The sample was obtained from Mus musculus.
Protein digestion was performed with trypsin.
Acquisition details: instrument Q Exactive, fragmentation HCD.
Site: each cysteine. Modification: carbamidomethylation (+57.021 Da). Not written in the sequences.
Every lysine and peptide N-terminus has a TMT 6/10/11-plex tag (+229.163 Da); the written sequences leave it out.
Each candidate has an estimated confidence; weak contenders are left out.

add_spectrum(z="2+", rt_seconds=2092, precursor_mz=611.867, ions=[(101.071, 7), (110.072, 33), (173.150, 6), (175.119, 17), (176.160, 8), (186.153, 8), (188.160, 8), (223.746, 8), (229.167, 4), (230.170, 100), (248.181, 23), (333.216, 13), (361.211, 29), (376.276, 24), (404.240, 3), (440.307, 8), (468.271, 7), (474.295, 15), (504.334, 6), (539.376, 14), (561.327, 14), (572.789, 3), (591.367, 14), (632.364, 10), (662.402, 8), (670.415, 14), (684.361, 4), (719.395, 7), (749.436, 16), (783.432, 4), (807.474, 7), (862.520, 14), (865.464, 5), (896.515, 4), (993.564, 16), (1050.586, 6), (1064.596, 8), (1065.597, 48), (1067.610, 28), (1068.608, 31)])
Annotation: 101.071 = Q immonium | 230.170 = intact tag | 333.216 = a_1+ | 361.211 = b_1+ | 376.276 = y_1+ | 504.334 = y_2+ | 561.327 = b_3+ | 662.402 = y_4+ | 719.395 = b_5+ | 862.520 = y_6+
Candidate: MSLTGQK
How sure: leaning, 80%
Next best: MLSTGQK (doubtful, 10%)
These differ by one swap of neighbours.
Precursor neutral mass: 1221.719 Da